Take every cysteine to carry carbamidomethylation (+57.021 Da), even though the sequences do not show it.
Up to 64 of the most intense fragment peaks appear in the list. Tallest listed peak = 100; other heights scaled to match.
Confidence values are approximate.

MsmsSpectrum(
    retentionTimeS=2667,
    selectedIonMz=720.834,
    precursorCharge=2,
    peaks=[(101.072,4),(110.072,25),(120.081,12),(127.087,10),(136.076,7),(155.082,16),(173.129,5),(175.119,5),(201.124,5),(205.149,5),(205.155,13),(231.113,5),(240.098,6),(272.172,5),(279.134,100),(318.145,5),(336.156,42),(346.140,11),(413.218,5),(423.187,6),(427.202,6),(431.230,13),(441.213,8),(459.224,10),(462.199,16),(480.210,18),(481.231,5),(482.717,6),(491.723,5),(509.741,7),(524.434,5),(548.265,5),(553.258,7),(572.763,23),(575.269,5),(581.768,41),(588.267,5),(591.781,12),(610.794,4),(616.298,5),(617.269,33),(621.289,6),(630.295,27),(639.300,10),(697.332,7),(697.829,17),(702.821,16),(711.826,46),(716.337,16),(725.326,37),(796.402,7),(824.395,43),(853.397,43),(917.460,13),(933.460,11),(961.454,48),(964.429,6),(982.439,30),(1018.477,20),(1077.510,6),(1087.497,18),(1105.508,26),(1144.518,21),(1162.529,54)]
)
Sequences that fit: {"[-17.0265]-QFSLEHVHGSGPY": "99%"}
Mods: cyclisation to pyroglutamate on the N-terminus | Theoretical neutral mass: 1439.6470 Da | Explained intensity: 89% | Cleavages seen: 11 of 12 | Species: Homo sapiens
What each peak is: 101.072 -> imm Q, 110.072 -> imm H, 120.081 -> imm F, 127.087 -> internal-GP-CO, 136.076 -> imm Y, 155.082 -> internal-GP, 173.129 -> internal-SL-CO, 201.124 -> internal-SL, 231.113 -> a2, 279.134 -> y2, 318.145 -> a3, 336.156 -> y3, 346.140 -> b3, 423.187 -> y4, 427.202 -> y8²⁺, 431.230 -> a4, 441.213 -> b4-H2O, 459.224 -> b4, 462.199 -> y5-H2O, 480.210 -> y5, 481.231 -> b8²⁺, 482.717 -> y9-H2O²⁺, 491.723 -> y9²⁺, 509.741 -> b9²⁺, 548.265 -> y10²⁺, 553.258 -> b10²⁺, 572.763 -> b11-H2O²⁺, 581.768 -> b11²⁺, 588.267 -> b5, 591.781 -> y11²⁺, 617.269 -> y6, 621.289 -> b12-H2O²⁺, 630.295 -> b12²⁺, 697.332 -> a6, 711.826 -> p-H2O²⁺, 716.337 -> y7, 725.326 -> b6, 796.402 -> a7, 824.395 -> b7, 853.397 -> y8, 933.460 -> a8, 961.454 -> b8, 964.429 -> y9-H2O, 982.439 -> y9, 1018.477 -> b9, 1077.510 -> y10-H2O, 1087.497 -> b10-H2O, 1105.508 -> b10, 1144.518 -> b11-H2O, 1162.529 -> b11

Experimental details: Biological source: Homo sapiens. Recorded for this sample: strain: U2OS; material: cells; method: Q Exactive HF; fraction: F2. MS/MS fragmentation: HCD.